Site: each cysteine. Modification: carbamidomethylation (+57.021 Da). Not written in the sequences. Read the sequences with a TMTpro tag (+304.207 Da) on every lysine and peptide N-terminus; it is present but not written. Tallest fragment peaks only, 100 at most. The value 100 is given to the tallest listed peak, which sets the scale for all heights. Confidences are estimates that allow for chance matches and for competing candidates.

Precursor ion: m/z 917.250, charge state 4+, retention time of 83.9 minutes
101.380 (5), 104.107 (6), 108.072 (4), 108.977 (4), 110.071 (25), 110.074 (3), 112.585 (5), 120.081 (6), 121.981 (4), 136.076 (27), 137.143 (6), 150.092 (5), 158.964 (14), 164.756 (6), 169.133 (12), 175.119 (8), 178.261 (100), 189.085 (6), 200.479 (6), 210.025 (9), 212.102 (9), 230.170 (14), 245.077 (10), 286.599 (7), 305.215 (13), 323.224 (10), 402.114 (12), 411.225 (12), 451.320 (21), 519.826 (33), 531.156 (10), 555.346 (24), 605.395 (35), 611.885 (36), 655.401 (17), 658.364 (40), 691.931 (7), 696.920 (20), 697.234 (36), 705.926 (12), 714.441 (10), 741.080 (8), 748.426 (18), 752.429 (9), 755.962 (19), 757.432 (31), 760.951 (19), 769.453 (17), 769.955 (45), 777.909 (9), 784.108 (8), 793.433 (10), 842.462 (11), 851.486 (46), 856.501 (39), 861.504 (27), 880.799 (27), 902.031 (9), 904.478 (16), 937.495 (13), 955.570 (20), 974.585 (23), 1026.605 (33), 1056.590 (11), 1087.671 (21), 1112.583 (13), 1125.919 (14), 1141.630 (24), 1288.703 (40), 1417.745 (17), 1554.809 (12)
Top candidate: KVSDAISTQYPVVDHEFDAVVVGAGGAGLR (almost certain, 99%)
Modified residues: only the fixed ones; Calculated mass: 3664.9710 Da; Bond coverage: 17 of 29; Source protein: Succinate dehydrogenase [ubiquinone] flavoprotein subunit, mitochondrial (Sdha, Q8K2B3); Location: 46-75; Taxon: Mus musculus; Neutral mass: 3664.971 Da; Peptide ends: one end was not made by the enzyme
Peak annotations:
m/z 175.119: y1
m/z 658.364: y8
m/z 757.432: y9
m/z 856.501: y10
m/z 955.570: y11
m/z 1026.605: y12
m/z 1141.630: y13
m/z 1288.703: y14
m/z 1417.745: y15
m/z 1554.809: y16
m/z 777.909: y16++
m/z 519.826: b4++
m/z 555.346: b5++
m/z 611.885: b6++
m/z 655.401: b7++
m/z 705.926: b8++
m/z 769.955: b9++
m/z 851.486: b10++
m/z 1056.590: b14++
m/z 793.433: b16+++
m/z 842.462: b17+++
m/z 880.799: b18+++
m/z 904.478: b19+++
m/z 937.495: b20+++
m/z 696.920: b8-H2O++
m/z 760.951: b9-H2O++
m/z 189.085: int(ST)
m/z 411.225: int(PVVD)
m/z 110.071: H immonium
m/z 120.081: F immonium
m/z 136.076: Y immonium
m/z 305.215: intact tag

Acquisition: The biological material was derived from Mus musculus. Sample conditions: material: heart. Peptides were produced with trypsin as the protease. Instrument: Orbitrap Fusion Lumos; fragmentation: HCD.